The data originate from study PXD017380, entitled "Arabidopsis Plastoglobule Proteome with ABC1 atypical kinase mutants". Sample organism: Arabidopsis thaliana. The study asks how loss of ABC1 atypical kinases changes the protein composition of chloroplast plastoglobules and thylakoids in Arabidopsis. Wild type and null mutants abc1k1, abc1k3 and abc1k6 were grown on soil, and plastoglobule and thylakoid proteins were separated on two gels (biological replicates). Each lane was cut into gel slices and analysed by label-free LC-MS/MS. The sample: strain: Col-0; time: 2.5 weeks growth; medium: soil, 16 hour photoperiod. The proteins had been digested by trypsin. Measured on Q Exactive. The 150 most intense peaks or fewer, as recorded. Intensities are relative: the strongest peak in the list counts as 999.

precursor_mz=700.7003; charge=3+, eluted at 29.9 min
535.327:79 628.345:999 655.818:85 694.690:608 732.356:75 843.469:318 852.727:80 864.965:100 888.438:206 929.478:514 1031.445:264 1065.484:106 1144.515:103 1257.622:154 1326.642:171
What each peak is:
- 628.345: y5
- 694.690: prec-H2O+++
- 929.478: y15++
- 843.469: y7
- 1031.445: b8
- 1326.642: b11-H2O
- 1257.622: b10
- 1144.515: b9
- 864.965: y14++
- 535.327: y9++
Proposed sequence: EIEMQREDLLSKPENIR - 90%
Modified residues: none; Precursor mass error: +5.2 ppm; Bond coverage: 6 of 16; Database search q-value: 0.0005; Residues whose order the peaks leave open: E1-I2, M4-D8, S11-K12, P13-R17